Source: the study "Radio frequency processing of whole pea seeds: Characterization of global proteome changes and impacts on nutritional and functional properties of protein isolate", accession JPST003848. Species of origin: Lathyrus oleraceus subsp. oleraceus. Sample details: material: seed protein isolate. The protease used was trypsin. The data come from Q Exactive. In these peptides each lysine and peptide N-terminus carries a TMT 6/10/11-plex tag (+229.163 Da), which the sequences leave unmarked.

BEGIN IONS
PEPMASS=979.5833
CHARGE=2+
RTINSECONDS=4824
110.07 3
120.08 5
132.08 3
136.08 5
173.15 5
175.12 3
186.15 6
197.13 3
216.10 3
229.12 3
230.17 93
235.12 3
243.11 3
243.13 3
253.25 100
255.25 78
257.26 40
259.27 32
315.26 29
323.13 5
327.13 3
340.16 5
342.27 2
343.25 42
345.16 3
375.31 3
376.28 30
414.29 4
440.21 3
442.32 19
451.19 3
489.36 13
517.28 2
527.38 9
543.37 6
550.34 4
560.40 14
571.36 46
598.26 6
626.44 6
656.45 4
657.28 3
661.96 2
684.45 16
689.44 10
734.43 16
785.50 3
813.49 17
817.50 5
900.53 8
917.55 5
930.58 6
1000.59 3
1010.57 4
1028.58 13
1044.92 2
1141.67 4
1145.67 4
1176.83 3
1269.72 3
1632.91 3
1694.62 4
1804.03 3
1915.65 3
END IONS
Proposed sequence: IVELESQLQEALK (0.99)
Mods: only the fixed ones; Formula: C82[13C]8H154N18[15N]2O27; Calculated monoisotopic mass: 1957.1501 Da; Bond coverage: 12 of 12; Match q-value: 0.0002; Measured neutral mass: 1957.152 Da
Peak identities: y1 = 376.28, y2 = 489.36, y3 = 560.40, y4 = 689.44, y5 = 817.50, y6 = 930.58, y8 = 1145.67, b1 = 343.25, b2 = 442.32, b3 = 571.36, b4 = 684.45, b5 = 813.49, b6 = 900.53, b7 = 1028.58, b8 = 1141.67, b9 = 1269.72, b7-H2O = 1010.57, a1 = 315.26, a3 = 543.37, a4 = 656.45, a5 = 785.50, a7 = 1000.59, intact tag = 230.17